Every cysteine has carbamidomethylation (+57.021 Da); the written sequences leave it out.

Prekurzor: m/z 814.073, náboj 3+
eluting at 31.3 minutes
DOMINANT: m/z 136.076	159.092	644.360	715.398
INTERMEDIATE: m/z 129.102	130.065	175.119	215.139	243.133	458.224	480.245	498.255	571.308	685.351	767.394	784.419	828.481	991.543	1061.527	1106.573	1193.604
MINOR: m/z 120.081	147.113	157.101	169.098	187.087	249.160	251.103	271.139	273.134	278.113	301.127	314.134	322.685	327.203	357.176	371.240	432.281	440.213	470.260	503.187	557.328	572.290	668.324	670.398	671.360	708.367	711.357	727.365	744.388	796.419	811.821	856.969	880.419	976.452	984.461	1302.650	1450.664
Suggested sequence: DDKVLNVYNWSDYIAPDTIAK
Probability correct: 99%
Modified residues: none | Molecular formula: C111H166N26O36 | Intensity explained: 67% | Cleavages seen: 13 of 20 | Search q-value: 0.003
Interpreted peaks:
129.102 → y1-H2O
136.076 → imm(Y)
147.113 → y1
159.092 → imm(W)
169.098 → int AP
215.139 → int TI
273.134 → int NW-CO
278.113 → int YN
301.127 → int NW
314.134 → int PDT
322.685 → y6++
327.203 → int VLN
432.281 → y4
440.213 → b4-H2O
458.224 → b4
498.255 → int PDTIA
503.187 → int NWSD
571.308 → b5
644.360 → y6
668.324 → b6-NH3
685.351 → b6
715.398 → y7
767.394 → b7-NH3
784.419 → b7
828.481 → y8
991.543 → y9
1061.527 → b9
1106.573 → y10
1193.604 → y11

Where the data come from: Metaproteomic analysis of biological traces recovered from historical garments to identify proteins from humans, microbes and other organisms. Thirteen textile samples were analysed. Sample details: material: biological traces on historical clothing; extract: SDS-PAGE single band, trypsin digest. The enzyme used for digestion was trypsin. The data come from Orbitrap Astral.